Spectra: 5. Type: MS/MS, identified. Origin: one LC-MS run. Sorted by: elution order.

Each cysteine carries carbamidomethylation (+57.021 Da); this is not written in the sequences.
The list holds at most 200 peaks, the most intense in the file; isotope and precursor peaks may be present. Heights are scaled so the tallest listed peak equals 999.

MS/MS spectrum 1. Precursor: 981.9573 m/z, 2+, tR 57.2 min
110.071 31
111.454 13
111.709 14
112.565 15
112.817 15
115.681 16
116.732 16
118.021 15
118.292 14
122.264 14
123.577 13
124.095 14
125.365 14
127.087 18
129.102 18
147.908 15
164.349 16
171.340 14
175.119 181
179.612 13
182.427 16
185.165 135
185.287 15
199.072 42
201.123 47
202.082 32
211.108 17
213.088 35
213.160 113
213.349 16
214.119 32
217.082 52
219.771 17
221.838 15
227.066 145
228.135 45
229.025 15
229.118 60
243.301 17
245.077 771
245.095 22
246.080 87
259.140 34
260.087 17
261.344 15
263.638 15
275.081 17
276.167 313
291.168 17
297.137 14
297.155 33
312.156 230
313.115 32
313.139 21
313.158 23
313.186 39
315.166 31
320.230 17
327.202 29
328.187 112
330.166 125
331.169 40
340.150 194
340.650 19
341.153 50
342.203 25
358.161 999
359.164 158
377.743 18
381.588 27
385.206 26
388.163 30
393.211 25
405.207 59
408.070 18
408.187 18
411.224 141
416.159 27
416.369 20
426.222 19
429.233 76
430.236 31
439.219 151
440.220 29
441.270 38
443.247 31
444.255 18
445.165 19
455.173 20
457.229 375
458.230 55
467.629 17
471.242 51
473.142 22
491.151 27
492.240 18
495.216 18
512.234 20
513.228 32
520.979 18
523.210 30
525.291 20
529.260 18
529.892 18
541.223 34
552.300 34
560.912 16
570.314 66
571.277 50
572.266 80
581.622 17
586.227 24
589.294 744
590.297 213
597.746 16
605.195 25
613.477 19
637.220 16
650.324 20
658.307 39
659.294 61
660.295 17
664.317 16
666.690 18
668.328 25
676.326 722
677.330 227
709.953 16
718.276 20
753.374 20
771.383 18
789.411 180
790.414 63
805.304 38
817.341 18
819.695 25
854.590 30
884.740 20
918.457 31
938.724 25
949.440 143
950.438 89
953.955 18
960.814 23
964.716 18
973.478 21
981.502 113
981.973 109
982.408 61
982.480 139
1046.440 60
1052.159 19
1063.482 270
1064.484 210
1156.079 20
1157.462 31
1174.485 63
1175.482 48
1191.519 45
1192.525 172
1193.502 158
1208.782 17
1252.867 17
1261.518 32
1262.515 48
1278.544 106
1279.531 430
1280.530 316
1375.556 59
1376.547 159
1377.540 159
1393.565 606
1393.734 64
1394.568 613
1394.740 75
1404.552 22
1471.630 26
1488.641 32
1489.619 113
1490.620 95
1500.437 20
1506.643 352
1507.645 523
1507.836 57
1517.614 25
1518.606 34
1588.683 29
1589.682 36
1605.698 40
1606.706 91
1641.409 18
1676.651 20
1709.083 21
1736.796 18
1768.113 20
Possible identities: {"EDIVLNSQ(deam)NCISPSETR": "98%"}
Mods: deamidation on Q8
Share of listed intensity explained: 52%
From protein: Uridylate-specific endoribonuclease (ENDOU, P21128)
Protein positions: 159-175
Species: Homo sapiens
Annotation:
y_1: 175.119
int(IV-CO): 185.165
int(IS): 201.123
int(NS): 202.082
int(IV): 213.160
a_2: 217.082
b_2-H2O: 227.066
int(LN): 228.135
int(DI): 229.118
b_2: 245.077
b_2 M+1: 246.080
y_2-NH3: 259.140
int(NC): 275.081
y_2: 276.167
int(LNS-H2O): 297.155
int(LNS): 315.166
int(VLN): 327.202
int(DIV): 328.187
a_3: 330.166
a_3 M+1: 331.169
b_3-H2O: 340.150
b_3-H2O M+1: 341.153
b_3: 358.161
b_3 M+1: 359.164
int(ISPS): 385.206
int(NCI): 388.163
y_3: 405.207
a_4: 429.233
a_4 M+1: 430.236
b_4-H2O: 439.219
b_4-H2O M+1: 440.220
int(DIVL): 441.270
int(NSQ(deam)N): 445.165
b_4: 457.229
b_4 M+1: 458.230
y_4: 492.240
b_5-H2O: 552.300
b_5: 570.314
y_5-NH3: 572.266
y_5: 589.294
y_5 M+1: 590.297
y_6-NH3: 659.294
y_6-NH3 M+1: 660.295
y_6: 676.326
y_6 M+1: 677.330
b_7-H2O: 753.374
b_7: 771.383
y_7: 789.411
y_7 M+1: 790.414
y_8: 949.440
y_8 M+1: 950.438
y_9: 1063.482
y_9 M+1: 1064.484
y_10: 1192.525

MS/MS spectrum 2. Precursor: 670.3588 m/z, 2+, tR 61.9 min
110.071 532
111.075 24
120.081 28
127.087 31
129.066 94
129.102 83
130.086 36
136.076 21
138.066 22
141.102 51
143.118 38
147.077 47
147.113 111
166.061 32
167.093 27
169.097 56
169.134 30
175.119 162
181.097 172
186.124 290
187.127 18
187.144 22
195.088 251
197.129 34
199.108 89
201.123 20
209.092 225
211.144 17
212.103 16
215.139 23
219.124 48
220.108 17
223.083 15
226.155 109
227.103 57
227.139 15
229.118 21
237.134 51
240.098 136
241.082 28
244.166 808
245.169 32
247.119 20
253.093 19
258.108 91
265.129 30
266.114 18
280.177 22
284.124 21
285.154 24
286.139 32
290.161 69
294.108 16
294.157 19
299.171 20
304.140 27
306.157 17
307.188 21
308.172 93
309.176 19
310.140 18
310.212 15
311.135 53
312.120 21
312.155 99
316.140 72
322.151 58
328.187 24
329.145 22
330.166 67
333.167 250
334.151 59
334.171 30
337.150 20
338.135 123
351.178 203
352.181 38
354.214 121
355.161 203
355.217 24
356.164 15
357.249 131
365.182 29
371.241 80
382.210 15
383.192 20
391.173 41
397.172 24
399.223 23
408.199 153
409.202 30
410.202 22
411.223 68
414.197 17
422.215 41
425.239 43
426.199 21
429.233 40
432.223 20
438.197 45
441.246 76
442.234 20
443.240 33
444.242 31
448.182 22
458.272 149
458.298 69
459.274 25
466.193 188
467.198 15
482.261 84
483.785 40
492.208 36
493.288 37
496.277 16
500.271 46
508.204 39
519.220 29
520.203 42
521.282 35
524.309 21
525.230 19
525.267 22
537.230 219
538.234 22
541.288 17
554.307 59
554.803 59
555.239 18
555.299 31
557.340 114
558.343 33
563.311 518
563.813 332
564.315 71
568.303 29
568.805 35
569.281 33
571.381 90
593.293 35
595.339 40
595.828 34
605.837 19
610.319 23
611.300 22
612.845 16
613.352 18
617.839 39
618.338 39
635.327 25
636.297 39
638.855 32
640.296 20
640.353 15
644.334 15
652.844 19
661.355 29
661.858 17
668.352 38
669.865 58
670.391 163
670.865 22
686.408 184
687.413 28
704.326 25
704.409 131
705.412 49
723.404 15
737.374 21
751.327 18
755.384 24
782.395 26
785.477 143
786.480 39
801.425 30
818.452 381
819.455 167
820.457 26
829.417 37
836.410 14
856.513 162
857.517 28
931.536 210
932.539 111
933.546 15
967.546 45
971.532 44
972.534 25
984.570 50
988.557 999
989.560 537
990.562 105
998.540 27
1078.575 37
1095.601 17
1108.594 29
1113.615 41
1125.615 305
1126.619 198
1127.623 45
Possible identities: {"NVHGINFVSPVR picked at isotope +1": "90%"}
Mods: none
Share of listed intensity explained: 52%
From protein: Dipeptidyl peptidase 1 (CTSC, P53634)
Protein positions: 239-250
Species: Homo sapiens
Annotation:
imm(H): 110.071
imm(H) M+1: 111.075
imm(F): 120.081
int(HG-CO): 167.093
int(PV-CO): 169.134
y_1: 175.119
a_2: 186.124
a_2 M+1: 187.127
int(HG): 195.088
int(PV): 197.129
int(VH): 237.134
int(GIN): 285.154
int(VHG): 294.157
int(HGI): 308.172
int(HGI) M+1: 309.176
b_3-H2O: 333.167
b_3-NH3: 334.151
b_3-H2O M+1: 334.171
b_3: 351.178
b_3 M+1: 352.181
y_3-NH3: 354.214
y_3-NH3 M+1: 355.217
y_3: 371.241
b_4-NH3: 391.173
b_4: 408.199
b_4 M+1: 409.202
int(HGIN): 422.215
int(GINF): 432.223
y_4-NH3: 441.246
y_4: 458.272
y_4 M+1: 459.274
a_5: 493.288
b_5: 521.282
y_10-H2O++: 554.307
y_5: 557.340
y_5 M+1: 558.343
y_10++: 563.311
y_10++ M+1: 563.813
y_10++ M+2: 564.315
y_11++: 612.845
y_11++ M+1: 613.352
b_6: 635.327
parent-NH3++: 661.355
parent-NH3++ M+1: 661.858
parent++: 669.865
y_6: 704.409
y_6 M+1: 705.412
b_7: 782.395
y_7-NH3: 801.425
y_7: 818.452
y_7 M+1: 819.455
y_7 M+2: 820.457
y_8: 931.536
y_8 M+1: 932.539
y_8 M+2: 933.546
y_9-NH3: 971.532
y_9-NH3 M+1: 972.534
y_9: 988.557
y_9 M+1: 989.560
y_9 M+2: 990.562
y_10-NH3: 1108.594
y_10: 1125.615
y_10 M+1: 1126.619
y_10 M+2: 1127.623

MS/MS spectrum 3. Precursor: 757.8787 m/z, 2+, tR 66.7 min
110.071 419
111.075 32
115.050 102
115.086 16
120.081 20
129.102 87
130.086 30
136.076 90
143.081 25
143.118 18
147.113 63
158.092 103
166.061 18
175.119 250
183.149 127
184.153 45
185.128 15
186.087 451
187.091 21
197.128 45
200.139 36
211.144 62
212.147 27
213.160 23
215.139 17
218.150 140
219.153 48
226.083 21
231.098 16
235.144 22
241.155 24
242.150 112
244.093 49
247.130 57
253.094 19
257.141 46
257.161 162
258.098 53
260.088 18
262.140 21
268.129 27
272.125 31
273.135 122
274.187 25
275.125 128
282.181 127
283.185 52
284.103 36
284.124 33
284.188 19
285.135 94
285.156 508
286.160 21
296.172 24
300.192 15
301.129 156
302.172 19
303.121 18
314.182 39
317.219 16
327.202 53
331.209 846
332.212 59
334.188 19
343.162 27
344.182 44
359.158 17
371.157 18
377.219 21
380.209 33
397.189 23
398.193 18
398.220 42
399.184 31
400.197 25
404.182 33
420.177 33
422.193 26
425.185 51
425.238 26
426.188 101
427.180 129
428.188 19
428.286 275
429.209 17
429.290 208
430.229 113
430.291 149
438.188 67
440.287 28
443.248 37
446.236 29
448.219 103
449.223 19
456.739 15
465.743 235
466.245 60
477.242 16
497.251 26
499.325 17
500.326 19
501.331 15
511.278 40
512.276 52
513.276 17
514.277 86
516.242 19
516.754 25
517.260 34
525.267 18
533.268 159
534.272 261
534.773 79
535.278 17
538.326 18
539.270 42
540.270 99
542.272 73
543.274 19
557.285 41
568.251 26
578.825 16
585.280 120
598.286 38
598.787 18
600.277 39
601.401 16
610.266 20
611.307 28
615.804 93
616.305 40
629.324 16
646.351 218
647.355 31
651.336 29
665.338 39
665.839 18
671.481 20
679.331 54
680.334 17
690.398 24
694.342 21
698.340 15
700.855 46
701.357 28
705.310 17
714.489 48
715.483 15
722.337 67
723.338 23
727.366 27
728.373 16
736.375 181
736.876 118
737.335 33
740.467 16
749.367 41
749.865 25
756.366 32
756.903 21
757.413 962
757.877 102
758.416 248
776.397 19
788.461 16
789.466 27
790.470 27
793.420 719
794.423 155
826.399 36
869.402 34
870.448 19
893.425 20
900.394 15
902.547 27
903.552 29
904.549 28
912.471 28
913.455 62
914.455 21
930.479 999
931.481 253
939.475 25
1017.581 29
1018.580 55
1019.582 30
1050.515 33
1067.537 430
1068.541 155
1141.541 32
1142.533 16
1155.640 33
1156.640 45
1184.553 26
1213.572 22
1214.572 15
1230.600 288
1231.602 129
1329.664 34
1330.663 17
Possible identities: {"(carb)-AAVYHHFISDGVR": "99%"}
Mods: carbamylation on the N-terminus
Share of listed intensity explained: 60%
From protein: Complement C3 (C3, P01024)
Protein positions: 914-926
Species: Homo sapiens
Annotation:
imm(H): 110.071
imm(H) M+1: 111.075
b_1: 115.050
imm(F): 120.081
imm(Y): 136.076
a_2: 158.092
y_1: 175.119
b_2: 186.087
b_2 M+1: 187.091
int(HH-CO): 247.130
int(HF-CO): 257.141
a_3: 257.161
int(SDG): 260.088
int(DGV): 272.125
int(YH-CO): 273.135
y_2: 274.187
int(HH): 275.125
int(HF): 285.135
b_3: 285.156
b_3 M+1: 286.160
int(YH): 301.129
y_3-NH3: 314.182
y_3: 331.209
y_3 M+1: 332.212
int(SDGV): 359.158
int(HFI): 398.220
int(VYH): 400.197
int(HHF): 422.193
y_4-NH3: 429.209
int(YHH): 438.188
y_4: 446.236
b_4: 448.219
b_4 M+1: 449.223
y_8-H2O++: 456.739
y_8++: 465.743
y_8++ M+1: 466.245
y_5-NH3: 516.242
y_9-H2O++: 525.267
y_5: 533.268
y_9++: 534.272
y_9++ M+1: 534.773
int(HHFI): 535.278
a_5: 557.285
b_5: 585.280
y_10++: 615.804
y_10++ M+1: 616.305
y_6-NH3: 629.324
y_6: 646.351
y_6 M+1: 647.355
y_11++: 665.338
y_11++ M+1: 665.839
a_6: 694.342
y_12++: 700.855
y_12++ M+1: 701.357
b_6: 722.337
b_6 M+1: 723.338
parent-NH3++: 749.367
parent-NH3++ M+1: 749.865
parent++: 757.877
y_7-NH3: 776.397
y_7: 793.420
y_7 M+1: 794.423
b_7: 869.402
y_8-H2O: 912.471
y_8-NH3: 913.455
y_8-NH3 M+1: 914.455
y_8: 930.479
y_8 M+1: 931.481
y_9-NH3: 1050.515
y_9: 1067.537
y_9 M+1: 1068.541
b_10: 1184.553
y_10-NH3: 1213.572
y_10-NH3 M+1: 1214.572
y_10: 1230.600
y_10 M+1: 1231.602
y_11: 1329.664
y_11 M+1: 1330.663

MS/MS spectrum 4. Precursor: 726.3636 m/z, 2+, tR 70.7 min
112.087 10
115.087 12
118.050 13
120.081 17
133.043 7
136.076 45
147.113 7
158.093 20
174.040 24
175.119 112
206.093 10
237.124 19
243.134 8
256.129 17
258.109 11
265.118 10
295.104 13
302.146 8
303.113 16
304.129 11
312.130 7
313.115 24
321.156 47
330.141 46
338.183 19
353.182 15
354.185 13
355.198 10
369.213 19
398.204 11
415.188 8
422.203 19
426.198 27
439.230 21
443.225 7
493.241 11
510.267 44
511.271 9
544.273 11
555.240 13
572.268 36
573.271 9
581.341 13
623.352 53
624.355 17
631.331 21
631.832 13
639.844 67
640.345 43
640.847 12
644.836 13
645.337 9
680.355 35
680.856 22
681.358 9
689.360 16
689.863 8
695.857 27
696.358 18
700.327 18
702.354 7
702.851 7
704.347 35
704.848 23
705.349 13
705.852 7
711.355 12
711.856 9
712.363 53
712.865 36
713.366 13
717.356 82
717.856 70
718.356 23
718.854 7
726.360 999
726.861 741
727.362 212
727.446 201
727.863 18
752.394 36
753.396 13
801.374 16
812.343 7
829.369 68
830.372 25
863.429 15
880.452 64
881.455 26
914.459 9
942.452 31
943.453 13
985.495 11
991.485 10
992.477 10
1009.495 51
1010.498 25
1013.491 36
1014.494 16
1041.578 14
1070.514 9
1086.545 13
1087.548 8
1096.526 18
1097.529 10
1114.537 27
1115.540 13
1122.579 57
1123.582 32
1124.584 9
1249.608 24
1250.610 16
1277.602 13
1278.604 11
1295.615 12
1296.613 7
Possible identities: {"(ac)-MRLEQEIATYR": "90%"}
Mods: acetylation on the N-terminus
Share of listed intensity explained: 21%
From protein: Keratin-like protein KRT222 (KRT222, Q8N1A0)
Protein positions: 130-140
Species: Homo sapiens
Annotation:
imm(R-NH3): 112.087
imm(Y): 136.076
y_1-NH3: 158.093
y_1: 175.119
int(TY-CO): 237.124
int(LE): 243.134
int(EQ): 258.109
int(TY): 265.118
y_2-NH3: 321.156
y_2: 338.183
y_3-NH3: 422.203
y_3: 439.230
y_4-NH3: 493.241
y_4: 510.267
y_4 M+1: 511.271
y_5: 623.352
y_5 M+1: 624.355
y_10-NH3++: 631.331
y_10-NH3++ M+1: 631.832
y_10++: 639.844
y_10++ M+1: 640.345
y_10++ M+2: 640.847
y_6: 752.394
y_6 M+1: 753.396
y_7-NH3: 863.429
y_7: 880.452
y_7 M+1: 881.455
y_8-H2O: 991.485
y_8: 1009.495
y_8 M+1: 1010.498
y_9: 1122.579
y_9 M+1: 1123.582
y_9 M+2: 1124.584

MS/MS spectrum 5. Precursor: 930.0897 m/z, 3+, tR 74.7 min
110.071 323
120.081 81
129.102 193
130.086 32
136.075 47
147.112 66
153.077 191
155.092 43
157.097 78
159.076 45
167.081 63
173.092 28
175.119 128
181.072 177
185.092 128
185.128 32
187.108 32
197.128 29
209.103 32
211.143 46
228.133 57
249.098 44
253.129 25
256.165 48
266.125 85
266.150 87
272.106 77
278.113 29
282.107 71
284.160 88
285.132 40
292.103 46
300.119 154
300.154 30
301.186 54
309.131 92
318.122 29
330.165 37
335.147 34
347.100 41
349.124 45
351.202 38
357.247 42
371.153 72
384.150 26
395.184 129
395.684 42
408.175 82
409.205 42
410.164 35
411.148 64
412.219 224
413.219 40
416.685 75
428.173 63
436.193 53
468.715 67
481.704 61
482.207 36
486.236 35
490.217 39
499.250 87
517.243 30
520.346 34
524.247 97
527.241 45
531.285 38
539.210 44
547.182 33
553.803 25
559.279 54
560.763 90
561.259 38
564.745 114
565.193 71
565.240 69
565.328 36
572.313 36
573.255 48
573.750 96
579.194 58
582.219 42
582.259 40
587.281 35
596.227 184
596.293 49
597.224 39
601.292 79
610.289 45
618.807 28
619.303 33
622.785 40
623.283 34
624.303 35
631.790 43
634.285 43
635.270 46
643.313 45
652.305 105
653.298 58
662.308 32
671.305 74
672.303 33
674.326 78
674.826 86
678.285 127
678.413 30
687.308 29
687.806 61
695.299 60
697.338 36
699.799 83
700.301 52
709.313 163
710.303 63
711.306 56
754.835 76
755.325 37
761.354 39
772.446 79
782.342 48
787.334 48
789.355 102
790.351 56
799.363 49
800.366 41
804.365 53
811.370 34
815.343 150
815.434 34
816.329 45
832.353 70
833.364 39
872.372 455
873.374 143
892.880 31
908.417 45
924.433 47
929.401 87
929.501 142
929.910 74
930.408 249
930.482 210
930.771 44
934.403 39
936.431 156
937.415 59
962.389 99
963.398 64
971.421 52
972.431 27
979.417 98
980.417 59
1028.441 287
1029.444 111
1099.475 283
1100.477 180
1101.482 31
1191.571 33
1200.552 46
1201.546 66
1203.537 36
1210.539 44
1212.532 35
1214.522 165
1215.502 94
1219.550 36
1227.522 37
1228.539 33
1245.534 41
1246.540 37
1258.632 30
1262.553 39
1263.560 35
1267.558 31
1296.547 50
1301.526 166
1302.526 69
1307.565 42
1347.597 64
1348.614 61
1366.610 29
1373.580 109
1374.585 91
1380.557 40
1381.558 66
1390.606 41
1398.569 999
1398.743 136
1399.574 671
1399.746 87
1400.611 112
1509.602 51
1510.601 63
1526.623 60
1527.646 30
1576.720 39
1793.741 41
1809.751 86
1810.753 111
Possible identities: {"(carb)-HQGSELHFPSVQPSDAGVYICTCR": "90%"}
Mods: carbamylation on the N-terminus
Share of listed intensity explained: 40%
From protein: Basement membrane-specific heparan sulfate proteoglycan core protein (HSPG2, P98160)
Protein positions: 1726-1749
Species: Homo sapiens
Annotation:
imm(H): 110.071
imm(F): 120.081
imm(Y): 136.075
a_1: 153.077
y_1: 175.119
b_1: 181.072
int(AGV): 228.133
int(PSV-H2O): 266.150
int(PSD-H2O): 282.107
int(PSV): 284.160
b_2-NH3: 292.103
int(PSD): 300.119
b_2: 309.131
y_2-NH3: 318.122
int(SEL): 330.165
y_2: 335.147
b_3-NH3: 349.124
int(PSDA): 371.153
b_7-NH3++: 408.175
int(PSVQ): 412.219
int(PSVQ) M+1: 413.219
b_7++: 416.685
y_6-NH3++: 428.173
y_3: 436.193
b_8-NH3++: 481.704
b_8-NH3++ M+1: 482.207
b_8++: 490.217
int(PSDAGV): 527.241
b_5-NH3: 565.193
b_10-H2O++: 573.255
b_10-NH3++: 573.750
y_4-NH3: 579.194
b_5: 582.219
b_10++: 582.259
y_4: 596.227
b_11-H2O++: 622.785
b_11-H2O++ M+1: 623.283
b_11++: 631.790
b_6-NH3: 678.285
b_12-NH3++: 687.308
b_6: 695.299
y_12++: 699.799
y_12++ M+1: 700.301
y_5: 709.313
y_13-H2O++: 754.835
y_13-NH3++: 755.325
y_14-H2O++: 804.365
b_7-NH3: 815.343
b_7: 832.353
b_7 M+1: 833.364
y_6: 872.372
y_6 M+1: 873.374
b_8-NH3: 962.389
b_8-NH3 M+1: 963.398
y_7: 971.421
y_7 M+1: 972.431
b_8: 979.417
b_8 M+1: 980.417
y_8: 1028.441
y_8 M+1: 1029.444
y_9: 1099.475
y_9 M+1: 1100.477
y_9 M+2: 1101.482
y_21-NH3++: 1203.537
y_10: 1214.522
b_11-NH3: 1245.534
b_11-NH3 M+1: 1246.540
b_23++: 1307.565
y_12-NH3: 1381.558

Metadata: In terms of species, the sample is from Homo sapiens. Recorded for this sample: clinical group: histologically normal; time: fetal; material: placenta; extract: basic reversed-phase peptide fractionation; method: basic reversed-phase fractionation, LTQ Orbitrap Elite; fraction: 21. Enzyme: trypsin. Peptide fragmentation: HCD.